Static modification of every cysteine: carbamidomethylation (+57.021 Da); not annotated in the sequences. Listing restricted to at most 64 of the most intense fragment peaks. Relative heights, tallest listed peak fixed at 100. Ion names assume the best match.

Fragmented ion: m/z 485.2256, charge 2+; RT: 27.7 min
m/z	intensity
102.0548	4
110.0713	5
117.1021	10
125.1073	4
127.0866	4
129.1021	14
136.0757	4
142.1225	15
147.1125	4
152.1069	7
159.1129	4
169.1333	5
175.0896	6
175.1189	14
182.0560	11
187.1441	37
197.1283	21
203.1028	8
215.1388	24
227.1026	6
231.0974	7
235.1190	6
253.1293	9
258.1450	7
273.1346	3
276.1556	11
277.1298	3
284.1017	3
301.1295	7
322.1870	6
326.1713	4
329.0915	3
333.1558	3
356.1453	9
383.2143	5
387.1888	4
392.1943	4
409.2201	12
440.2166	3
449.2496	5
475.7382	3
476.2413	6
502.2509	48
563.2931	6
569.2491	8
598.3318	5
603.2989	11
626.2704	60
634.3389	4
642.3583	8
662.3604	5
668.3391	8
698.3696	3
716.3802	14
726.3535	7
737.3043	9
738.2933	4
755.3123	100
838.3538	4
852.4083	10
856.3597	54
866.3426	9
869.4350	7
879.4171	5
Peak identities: 175.12 -> y1 | 322.19 -> y2 | 409.22 -> y3 | 569.25 -> y4 | 626.27 -> y5 | 755.31 -> y6 | 856.36 -> y7 | 215.14 -> b2 | 392.19 -> y3-NH3 | 737.30 -> y6-H2O | 738.29 -> y6-NH3 | 838.35 -> y7-H2O | 197.13 -> b2-H2O | 326.17 -> b3-H2O | 187.14 -> a2 | 203.10 -> int TE-CO | 231.10 -> int TE | 102.05 -> immonium E
Match: LTEGCSFR
Assignment confidence: confident
Theoretical neutral mass: 968.4386 Da; Precursor error: -2.0 ppm; Matched intensity: 52%; Backbone bonds with an ion: 7 of 7; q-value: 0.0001

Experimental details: Source species: Homo sapiens. The sample: material: retinal pigment epithelium, organelle-enriched fraction; clinical group: no AMD (Minnesota Grading System stage 1). For digestion, trypsin was used. The data come from Orbitrap Fusion Lumos.